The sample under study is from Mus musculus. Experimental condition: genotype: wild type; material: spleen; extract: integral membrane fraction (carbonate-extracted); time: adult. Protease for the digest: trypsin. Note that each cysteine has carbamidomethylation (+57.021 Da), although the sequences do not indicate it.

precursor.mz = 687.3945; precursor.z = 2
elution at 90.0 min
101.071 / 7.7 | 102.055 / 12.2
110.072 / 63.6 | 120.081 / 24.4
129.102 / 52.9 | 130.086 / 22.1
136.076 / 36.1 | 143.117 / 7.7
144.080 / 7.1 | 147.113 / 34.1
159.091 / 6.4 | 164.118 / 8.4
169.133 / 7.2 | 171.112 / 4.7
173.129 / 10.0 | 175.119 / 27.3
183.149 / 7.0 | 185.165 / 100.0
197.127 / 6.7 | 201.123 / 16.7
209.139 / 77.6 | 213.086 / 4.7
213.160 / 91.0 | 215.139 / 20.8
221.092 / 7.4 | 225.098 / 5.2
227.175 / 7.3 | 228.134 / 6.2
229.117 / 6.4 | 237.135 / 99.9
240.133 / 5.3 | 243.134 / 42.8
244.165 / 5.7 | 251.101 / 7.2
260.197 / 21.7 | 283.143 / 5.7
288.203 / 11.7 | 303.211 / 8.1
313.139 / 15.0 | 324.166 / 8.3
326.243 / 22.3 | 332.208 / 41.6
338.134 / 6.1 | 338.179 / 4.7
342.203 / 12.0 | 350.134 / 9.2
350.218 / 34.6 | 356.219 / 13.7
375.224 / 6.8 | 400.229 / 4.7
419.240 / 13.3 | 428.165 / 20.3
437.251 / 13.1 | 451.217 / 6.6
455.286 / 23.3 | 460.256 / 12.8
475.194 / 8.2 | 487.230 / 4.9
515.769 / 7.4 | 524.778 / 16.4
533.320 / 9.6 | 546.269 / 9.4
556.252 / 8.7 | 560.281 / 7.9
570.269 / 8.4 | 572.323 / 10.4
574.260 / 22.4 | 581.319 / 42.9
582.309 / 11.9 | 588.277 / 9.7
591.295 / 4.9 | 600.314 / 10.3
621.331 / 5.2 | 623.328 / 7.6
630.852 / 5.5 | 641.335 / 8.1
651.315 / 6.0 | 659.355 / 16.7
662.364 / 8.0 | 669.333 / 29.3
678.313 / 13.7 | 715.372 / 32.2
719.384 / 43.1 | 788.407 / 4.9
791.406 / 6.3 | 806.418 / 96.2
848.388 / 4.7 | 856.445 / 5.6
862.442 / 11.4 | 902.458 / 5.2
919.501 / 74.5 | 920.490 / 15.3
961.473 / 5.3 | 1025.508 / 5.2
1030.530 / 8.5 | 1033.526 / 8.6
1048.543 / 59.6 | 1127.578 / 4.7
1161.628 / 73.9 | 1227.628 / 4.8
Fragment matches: [(147.11, "y1"), (303.21, "y2"), (533.32, "y4"), (662.36, "y5"), (719.38, "y6"), (806.42, "y7"), (919.50, "y8"), (460.26, "y8^2+"), (1048.54, "y9"), (524.78, "y9^2+"), (1161.63, "y10"), (581.32, "y10^2+"), (630.85, "y11^2+"), (213.16, "b2"), (326.24, "b3"), (455.29, "b4"), (129.10, "y1-H2O"), (130.09, "y1-NH3"), (788.41, "y7-H2O"), (1030.53, "y9-H2O"), (515.77, "y9-H2O^2+"), (185.17, "a2"), (173.13, "int(LS-CO)"), (201.12, "int(LS)"), (215.14, "int(LE-CO)"), (243.13, "int(LE)"), (342.20, "int(VLE)"), (356.22, "int(LEL)"), (102.06, "E immonium")]
Sequences that fit:
- LVLELSGEMVRK: 99%
PTMs: none
Elemental formula: C60H108N16O18S
Theoretical neutral mass: 1372.7748 Da
Cleavages seen: 10 of 11
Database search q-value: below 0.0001
From protein: NADH dehydrogenase [ubiquinone] iron-sulfur protein 2, mitochondrial (Ndufs2, Q91WD5)
Position in protein: 97-108
Taxon: Mus musculus